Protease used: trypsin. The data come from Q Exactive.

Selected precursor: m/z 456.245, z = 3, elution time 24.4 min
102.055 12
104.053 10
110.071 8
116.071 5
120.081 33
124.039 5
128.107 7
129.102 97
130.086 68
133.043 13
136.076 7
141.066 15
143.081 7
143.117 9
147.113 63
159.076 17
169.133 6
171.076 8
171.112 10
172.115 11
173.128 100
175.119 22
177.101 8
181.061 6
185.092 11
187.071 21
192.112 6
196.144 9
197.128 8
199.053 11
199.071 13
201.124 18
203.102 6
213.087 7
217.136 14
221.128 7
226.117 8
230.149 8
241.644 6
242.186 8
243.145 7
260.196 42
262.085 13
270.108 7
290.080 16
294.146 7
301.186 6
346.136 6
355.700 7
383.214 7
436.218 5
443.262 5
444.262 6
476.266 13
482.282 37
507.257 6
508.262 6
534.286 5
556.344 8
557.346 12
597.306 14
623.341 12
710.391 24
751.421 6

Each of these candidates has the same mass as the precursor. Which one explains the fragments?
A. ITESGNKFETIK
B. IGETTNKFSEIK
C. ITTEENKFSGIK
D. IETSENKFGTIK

IGETTNKFSEIK (B).

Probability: 99%
Labelled peaks: 147.113: y1 +K, 260.196: y2 +I, 476.266: y4 +SE, 623.341: y5 +F, 751.421: y6 +K, 534.286: y9^2 +TTN, 171.112: b2 +IG, 129.102: y1-H2O, 130.086: y1-NH3, 242.186: y2-H2O, 143.117: a2, 102.055: immonium E, 120.081: immonium F
Likely also present: SILDVHAR, charge 2, m/z 455.76; its peaks: 175.119: y1, 201.124: b2, 383.214: y3, 482.282: y4, 597.306: y5, 710.391: y6